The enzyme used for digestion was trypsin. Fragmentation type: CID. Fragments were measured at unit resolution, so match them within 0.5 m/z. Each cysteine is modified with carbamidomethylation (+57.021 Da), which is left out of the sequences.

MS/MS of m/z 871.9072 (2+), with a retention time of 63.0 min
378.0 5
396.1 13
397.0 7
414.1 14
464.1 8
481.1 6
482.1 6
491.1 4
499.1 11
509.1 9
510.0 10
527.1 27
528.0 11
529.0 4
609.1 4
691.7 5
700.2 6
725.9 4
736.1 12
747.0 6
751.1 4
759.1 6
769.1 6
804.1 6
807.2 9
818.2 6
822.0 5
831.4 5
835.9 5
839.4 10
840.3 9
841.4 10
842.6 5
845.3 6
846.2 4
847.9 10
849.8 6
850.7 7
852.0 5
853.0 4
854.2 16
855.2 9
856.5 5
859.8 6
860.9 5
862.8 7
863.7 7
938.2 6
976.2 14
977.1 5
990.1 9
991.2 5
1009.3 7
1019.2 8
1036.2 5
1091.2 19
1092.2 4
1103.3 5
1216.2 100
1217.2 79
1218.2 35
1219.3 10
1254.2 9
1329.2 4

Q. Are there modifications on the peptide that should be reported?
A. No, none.

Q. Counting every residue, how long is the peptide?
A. It has 15 residues.

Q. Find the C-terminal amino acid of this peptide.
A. Arginine, R.

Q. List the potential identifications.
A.
- EINGIPETADMFYSR | 98%

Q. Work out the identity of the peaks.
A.
- y6, 818.2
- y10, 1216.2
- y14^2+, 807.2
- b4, 414.1
- b5, 527.1
- b8, 854.2
- b4-H2O, 396.1
- b5-H2O, 509.1
- b5-NH3, 510.0
- b7-NH3, 736.1
- a5, 499.1
- p-H2O^2+, 862.8
- b5 13C, 528.0
- b8 13C, 855.2
- y10 13C, 1217.2